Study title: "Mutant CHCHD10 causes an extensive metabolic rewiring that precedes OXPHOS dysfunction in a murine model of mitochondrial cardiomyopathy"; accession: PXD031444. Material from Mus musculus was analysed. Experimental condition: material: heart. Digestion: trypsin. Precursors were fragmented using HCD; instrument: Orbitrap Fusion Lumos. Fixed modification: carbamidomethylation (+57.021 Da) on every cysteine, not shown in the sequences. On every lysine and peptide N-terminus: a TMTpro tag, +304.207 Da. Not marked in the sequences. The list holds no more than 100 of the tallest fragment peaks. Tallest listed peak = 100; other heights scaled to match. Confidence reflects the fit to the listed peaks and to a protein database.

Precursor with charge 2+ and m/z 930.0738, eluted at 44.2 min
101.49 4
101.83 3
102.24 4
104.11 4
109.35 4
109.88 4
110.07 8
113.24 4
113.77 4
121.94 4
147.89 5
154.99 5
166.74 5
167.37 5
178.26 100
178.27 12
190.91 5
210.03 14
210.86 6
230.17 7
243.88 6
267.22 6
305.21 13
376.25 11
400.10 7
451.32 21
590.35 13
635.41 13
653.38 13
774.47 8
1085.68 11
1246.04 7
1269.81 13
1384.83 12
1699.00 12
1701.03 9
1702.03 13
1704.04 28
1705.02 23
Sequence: AVDALKSDK 99%
Elemental formula: C64[13C]21H146N14[15N]6O24; Theoretical neutral mass: 1858.1345 Da; Intensity explained: 29%; Cleavages seen: 6 of 8; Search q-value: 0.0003; Residues the ladder does not order: A4-L5, S7-D8
Ion assignments: 305.21 cleaved tag | 376.25 b1 | 451.32 y1 | 590.35 b3 | 635.41 y6(2+) | 653.38 y3 | 774.47 b5 | 1085.68 y4 | 1269.81 y6 | 1384.83 y7